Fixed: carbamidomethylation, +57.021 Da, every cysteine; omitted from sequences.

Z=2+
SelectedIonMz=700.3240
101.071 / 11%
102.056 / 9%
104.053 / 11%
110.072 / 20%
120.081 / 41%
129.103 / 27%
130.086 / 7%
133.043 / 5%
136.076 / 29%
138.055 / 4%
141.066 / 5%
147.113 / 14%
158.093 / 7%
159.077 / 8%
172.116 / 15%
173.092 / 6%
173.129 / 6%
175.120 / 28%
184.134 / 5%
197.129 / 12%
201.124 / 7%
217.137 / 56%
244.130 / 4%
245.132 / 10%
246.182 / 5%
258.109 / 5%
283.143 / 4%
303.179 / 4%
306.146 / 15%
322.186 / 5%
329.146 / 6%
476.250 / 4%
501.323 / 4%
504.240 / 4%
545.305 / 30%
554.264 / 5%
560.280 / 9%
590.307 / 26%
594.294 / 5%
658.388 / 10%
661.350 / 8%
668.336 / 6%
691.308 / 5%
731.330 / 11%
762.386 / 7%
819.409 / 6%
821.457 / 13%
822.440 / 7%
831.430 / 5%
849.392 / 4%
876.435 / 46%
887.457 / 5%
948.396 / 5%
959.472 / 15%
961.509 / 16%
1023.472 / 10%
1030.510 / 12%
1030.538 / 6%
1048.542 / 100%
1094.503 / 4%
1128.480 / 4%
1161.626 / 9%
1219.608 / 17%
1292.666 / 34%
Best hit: TGFAM[Oxidation]GGTAPFGNR (0.99)
Mods: oxidation on M5; Error: -1.1 ppm; Matched intensity: 30%; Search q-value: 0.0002; Protein match: Intraflagellar transport protein component, putative (Tb10.61.1590, Q388B0); Protein's organism: Trypanosoma brucei; Measured neutral mass: 1398.633 Da; Residues the ladder does not order: T1-G2, P10-N13
Assigned peaks: Imm-M 104.053, Imm-F 120.081, b2-H2O 141.066, y1-NH3 158.093, b2 159.077, y1 175.120, b3 306.146, y5 590.307, y6 661.350, y7 762.386, y8 819.409, y9 876.435, y10-CH4SO 959.472, y10 1023.472, y11-CH4SO 1030.510, y11 1094.503

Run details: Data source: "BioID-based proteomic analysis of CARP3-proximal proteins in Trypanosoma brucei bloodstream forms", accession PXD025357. This one is from Trypanosoma brucei. Conditions of this sample: material: cells; time: bloodstream form. Proteins were proteolysed with trypsin. Acquisition instrument: Q Exactive. Where isotope peaks gave a fragment's charge, it was converted to its singly charged m/z.